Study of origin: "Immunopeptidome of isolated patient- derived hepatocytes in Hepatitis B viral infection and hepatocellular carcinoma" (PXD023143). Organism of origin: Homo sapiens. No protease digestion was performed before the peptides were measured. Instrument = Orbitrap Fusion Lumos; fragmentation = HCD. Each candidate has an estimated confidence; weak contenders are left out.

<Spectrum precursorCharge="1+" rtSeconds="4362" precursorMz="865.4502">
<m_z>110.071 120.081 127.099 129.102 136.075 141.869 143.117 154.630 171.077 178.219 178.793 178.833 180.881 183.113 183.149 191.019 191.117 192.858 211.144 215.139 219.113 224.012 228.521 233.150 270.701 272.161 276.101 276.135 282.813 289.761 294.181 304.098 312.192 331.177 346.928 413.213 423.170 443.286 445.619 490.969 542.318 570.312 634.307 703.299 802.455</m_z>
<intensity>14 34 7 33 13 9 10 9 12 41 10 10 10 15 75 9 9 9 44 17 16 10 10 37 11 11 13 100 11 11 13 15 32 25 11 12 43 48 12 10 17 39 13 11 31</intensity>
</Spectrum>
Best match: FAGM(+15.99)PITL (0.98)
Elemental formula: C40H64N8O11S; Calculated mass: 864.4415 Da; Error: +1.6 ppm; Explained intensity: 38%; Protein: SHC-transforming protein 1 (SHC1, P29353); Organism: Homo sapiens; Precursor neutral mass: 864.443 Da; Order not fixed by the main ion series: F1-A2, P5-I6, T7-L8
Assigned peaks: immonium F at 120.081, a2 at 191.117, y2-H2O at 215.139, b2 at 219.113, y2 at 233.150, int. AGM(+15.99) at 276.101, b3 at 276.135, int. PIT-H2O at 294.181, int. PIT at 312.192, b4 at 423.170, y4 at 443.286